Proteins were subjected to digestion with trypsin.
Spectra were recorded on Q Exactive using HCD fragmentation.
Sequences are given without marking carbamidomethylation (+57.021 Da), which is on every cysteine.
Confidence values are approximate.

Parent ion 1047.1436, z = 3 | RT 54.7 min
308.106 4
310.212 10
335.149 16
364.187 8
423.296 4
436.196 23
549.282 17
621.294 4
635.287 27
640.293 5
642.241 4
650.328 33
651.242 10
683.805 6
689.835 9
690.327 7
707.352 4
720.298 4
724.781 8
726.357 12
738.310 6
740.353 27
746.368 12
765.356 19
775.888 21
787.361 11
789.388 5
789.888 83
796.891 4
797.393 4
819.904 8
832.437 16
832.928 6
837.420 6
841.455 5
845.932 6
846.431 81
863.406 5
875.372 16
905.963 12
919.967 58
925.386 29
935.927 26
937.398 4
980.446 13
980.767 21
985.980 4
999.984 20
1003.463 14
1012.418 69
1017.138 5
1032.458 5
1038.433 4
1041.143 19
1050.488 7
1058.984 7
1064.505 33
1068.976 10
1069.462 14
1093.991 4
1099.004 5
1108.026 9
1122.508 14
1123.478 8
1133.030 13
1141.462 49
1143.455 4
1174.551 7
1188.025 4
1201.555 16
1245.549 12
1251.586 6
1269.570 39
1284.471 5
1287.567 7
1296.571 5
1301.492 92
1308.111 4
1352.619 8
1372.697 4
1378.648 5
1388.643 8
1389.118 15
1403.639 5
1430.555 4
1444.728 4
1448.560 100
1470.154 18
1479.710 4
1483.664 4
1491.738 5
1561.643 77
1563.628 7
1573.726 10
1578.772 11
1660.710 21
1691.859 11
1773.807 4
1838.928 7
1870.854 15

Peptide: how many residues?
It contains 25 residues.

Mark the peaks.
335.15 (y2); 436.20 (y3); 549.28 (y4); 650.33 (y5); 765.36 (y6); 925.39 (y7); 1012.42 (y8); 1141.46 (y9); 1301.49 (y10); 651.24 (y10²⁺); 1448.56 (y11); 724.78 (y11²⁺); 1561.64 (y12); 1660.71 (y13); 1773.81 (y14); 1870.85 (y15); 935.93 (y15²⁺); 1068.98 (y17²⁺); 1133.03 (y18²⁺); 1201.56 (y19²⁺); 1470.15 (y23²⁺); 364.19 (b3); 738.31 (b6); 875.37 (b7); 1003.46 (b8); 1269.57 (b10); 635.29 (b10²⁺); 1479.71 (b12); 740.35 (b12²⁺); 1578.77 (b13); 789.89 (b13²⁺); 1691.86 (b14); 846.43 (b14²⁺); 1838.93 (b15); 919.97 (b15²⁺); 999.98 (b16²⁺); 1064.51 (b17²⁺); 1108.03 (b18²⁺); 1188.03 (b19²⁺); 1245.55 (b20²⁺); 1352.62 (b22²⁺); 1284.47 (y10-NH3); 642.24 (y10-H2O²⁺); 1430.56 (y11-H2O); 720.30 (b6-H2O); 1122.51 (b9-H2O); 837.42 (b14-H2O²⁺); 1099.00 (b18-H2O²⁺); 1287.57 (b21-NH3²⁺); 1041.14 (prec-H2O³⁺); 308.11 (internal-FC); 310.21 (internal-PLV); 423.30 (internal-PLVL)

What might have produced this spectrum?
{"TVYCN[Deamidated]VHKHEPLVLFCESCDTLTCR": "85%", "anything else": "15%"}

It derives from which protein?
Transcription intermediary factor 1-beta (TRIM28, Q13263), residues 206 to 230.

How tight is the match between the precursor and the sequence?
The theoretical value, m/z 1047.1417, yields a relative error of +1.9 ppm.

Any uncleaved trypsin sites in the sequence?
No cut occurred after K8, so the count is 1.

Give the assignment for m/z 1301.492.
m/z 1301.492 corresponds to y10, i.e. the last 10 residues (CESCDTLTCR), charge 1+.